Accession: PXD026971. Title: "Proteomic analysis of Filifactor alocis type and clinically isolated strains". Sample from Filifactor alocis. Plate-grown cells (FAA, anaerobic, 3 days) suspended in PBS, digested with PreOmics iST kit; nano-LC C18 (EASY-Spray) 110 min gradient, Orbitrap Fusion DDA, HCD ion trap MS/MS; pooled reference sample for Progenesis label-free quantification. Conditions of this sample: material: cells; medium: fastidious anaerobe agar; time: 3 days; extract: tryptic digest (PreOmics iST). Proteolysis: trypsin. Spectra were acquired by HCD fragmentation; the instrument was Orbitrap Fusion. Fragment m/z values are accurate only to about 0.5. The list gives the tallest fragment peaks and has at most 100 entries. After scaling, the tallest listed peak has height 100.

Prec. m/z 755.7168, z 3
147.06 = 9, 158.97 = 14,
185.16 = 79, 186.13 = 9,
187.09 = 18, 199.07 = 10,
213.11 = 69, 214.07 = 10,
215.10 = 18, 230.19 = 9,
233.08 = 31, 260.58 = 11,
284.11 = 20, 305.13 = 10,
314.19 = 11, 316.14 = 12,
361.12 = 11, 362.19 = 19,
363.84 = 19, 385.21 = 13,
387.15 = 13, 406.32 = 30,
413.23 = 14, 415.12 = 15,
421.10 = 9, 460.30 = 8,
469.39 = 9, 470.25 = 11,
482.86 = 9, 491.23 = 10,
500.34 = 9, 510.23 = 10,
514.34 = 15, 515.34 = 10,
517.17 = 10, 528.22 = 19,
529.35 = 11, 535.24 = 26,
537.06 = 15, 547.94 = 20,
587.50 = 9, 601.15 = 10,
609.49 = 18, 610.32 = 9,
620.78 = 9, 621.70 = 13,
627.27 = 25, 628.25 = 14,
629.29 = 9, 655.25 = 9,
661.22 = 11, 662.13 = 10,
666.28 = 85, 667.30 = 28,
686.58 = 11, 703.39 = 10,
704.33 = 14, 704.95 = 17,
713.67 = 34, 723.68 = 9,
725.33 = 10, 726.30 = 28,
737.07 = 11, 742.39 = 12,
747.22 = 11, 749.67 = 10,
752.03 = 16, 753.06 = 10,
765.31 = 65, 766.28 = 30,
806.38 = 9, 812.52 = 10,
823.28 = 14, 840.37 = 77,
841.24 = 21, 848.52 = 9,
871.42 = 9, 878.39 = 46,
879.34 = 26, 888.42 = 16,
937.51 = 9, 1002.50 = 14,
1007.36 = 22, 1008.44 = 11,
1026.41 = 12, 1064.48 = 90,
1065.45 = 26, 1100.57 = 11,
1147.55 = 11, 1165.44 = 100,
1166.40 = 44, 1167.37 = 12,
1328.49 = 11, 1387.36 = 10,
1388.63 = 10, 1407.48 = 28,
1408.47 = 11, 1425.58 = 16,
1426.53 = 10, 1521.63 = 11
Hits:
1. VLAEDVVNPYTGELVMETGTK, very strong, 99%
Calculated monoisotopic mass: 2264.1246 Da
Precursor mass error: +1.7 ppm
Explained intensity: 59%
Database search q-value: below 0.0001
Source protein: DNA-directed RNA polymerase subunit beta (rpoB, E8RK56)
Residues: 296-316
Taxon: Filifactor alocis
Precursor neutral mass: 2264.129 Da
Peaks accounted for:
147.06 y1
185.16 a2
213.11 b2
284.11 b3
305.13 y3
385.21 a4
406.32 y4
413.23 b4
510.23 b5-H2O
517.17 y5-H2O
528.22 b5
535.24 y5
601.15 b11++
627.27 b6
666.28 y6
667.30 y6 M+1
713.67 y13++
726.30 b7
749.67 precursor-H2O+++
765.31 y7
766.28 y7 M+1
840.37 b8
841.24 b8 M+1
878.39 y8
879.34 y8 M+1
937.51 b9
1007.36 y9
1008.44 y9 M+1
1064.48 y10
1065.45 y10 M+1
1100.57 b10
1165.44 y11
1166.40 y11 M+1
1328.49 y12
1425.58 y13
1426.53 y13 M+1